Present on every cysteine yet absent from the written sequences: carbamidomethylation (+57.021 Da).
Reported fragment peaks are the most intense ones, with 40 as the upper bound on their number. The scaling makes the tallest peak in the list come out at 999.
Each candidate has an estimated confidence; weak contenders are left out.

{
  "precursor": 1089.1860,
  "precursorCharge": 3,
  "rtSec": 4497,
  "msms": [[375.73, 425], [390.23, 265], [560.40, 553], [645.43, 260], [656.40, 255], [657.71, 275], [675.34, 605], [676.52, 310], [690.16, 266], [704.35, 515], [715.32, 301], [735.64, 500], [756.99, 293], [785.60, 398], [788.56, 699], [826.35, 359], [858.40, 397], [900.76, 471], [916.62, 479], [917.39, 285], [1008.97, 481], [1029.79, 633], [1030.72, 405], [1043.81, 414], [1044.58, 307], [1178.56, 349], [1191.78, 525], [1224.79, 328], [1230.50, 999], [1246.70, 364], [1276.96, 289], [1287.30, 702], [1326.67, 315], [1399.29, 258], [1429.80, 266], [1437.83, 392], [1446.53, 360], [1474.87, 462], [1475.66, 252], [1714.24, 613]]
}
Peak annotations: [(390.23, "y3 +SQR"), (560.40, "y5 +LG"), (675.34, "y6 +D"), (788.56, "y7 +I"), (916.62, "y8 +Q"), (1029.79, "y9 +L"), (656.40, "b6"), (1287.30, "b23-H2O 2+"), (1429.80, "b26-H2O 2+"), (676.52, "y6 13C"), (1030.72, "y9 13C")]
Assignment: LDNQGKFNAWTAQ[+0.9840]SNSASEWLQIDLGSQR
Reliability: 25%
Runners-up: LDNQGKFNAWTAQSN[+0.9840]SASEWLQIDLGSQR, 20%; LDNQGKFN[+0.9840]AWTAQSNSASEWLQIDLGSQR, 15%; LDN[+0.9840]QGKFNAWTAQSNSASEWLQIDLGSQR, 10%
Positional isomers that this scan does not fully resolve.

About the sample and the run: The sample was prepared from Sus scrofa domesticus. Conditions of this sample: strain: Pietrain; material: epididymal spermatozoa; health: mature fertile; fraction: gel band 17; extract: SDS extraction, SDS-PAGE in-gel tryptic digest. The proteins underwent trypsin digestion. The mass spectrometer used was LTQ Orbitrap Velos, with CID as the fragmentation method. Fragments were measured at unit resolution, so match them within 0.5 m/z.